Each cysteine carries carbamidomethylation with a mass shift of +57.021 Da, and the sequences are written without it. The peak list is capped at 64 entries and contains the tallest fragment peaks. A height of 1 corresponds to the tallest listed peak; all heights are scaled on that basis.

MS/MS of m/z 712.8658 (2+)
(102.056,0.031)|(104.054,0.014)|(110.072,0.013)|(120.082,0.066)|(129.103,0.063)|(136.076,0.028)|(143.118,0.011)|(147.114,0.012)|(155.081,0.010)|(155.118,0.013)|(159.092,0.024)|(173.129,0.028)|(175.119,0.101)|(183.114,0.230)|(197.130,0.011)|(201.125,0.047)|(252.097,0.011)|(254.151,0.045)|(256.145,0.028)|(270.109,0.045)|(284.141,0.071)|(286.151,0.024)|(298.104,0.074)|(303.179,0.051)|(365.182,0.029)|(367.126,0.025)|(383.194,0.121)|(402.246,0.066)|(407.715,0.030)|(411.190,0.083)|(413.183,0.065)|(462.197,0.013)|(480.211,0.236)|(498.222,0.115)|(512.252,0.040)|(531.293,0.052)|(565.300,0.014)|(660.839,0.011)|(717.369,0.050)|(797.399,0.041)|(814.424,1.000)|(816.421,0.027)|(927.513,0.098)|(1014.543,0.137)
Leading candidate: [-17.0265]-QDALSLPWEVQR
Assignment confidence: 0.99
Modified residues: cyclisation to pyroglutamate on the N-terminus | Molecular formula: C64H97N17O20 | Mass error: +5.2 ppm | Bond coverage: 9 of 11 | Neutral mass: 1423.717 Da
Peak identities: y1 at 175.119, y2 at 303.179, y3 at 402.246, y4 at 531.293, y5 at 717.369, y6 at 814.424, y6++ at 407.715, y7 at 927.513, y8 at 1014.543, b3 at 298.104, b4 at 411.190, b5 at 498.222, y2-NH3 at 286.151, y6-NH3 at 797.399, b5-H2O at 480.211, a3 at 270.109, a4 at 383.194, int. LS-CO at 173.129, int. LS-H2O at 183.114, int. LS at 201.125, int. PW-CO at 256.145, int. PW at 284.141, int. PWE at 413.183, int. PWEV at 512.252, imm. E at 102.056, imm. W at 159.092

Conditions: The sample was obtained from Homo sapiens. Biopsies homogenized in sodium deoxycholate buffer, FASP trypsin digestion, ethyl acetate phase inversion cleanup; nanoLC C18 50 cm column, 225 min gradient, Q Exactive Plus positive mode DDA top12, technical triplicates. Experimental condition: material: colon mucosa biopsy (sigmoid); clinical group: ulcerative colitis (non-inflamed tissue); method: nanoLC C18, Q Exactive Plus, positive DDA, label-free. The fragmentation method was HCD.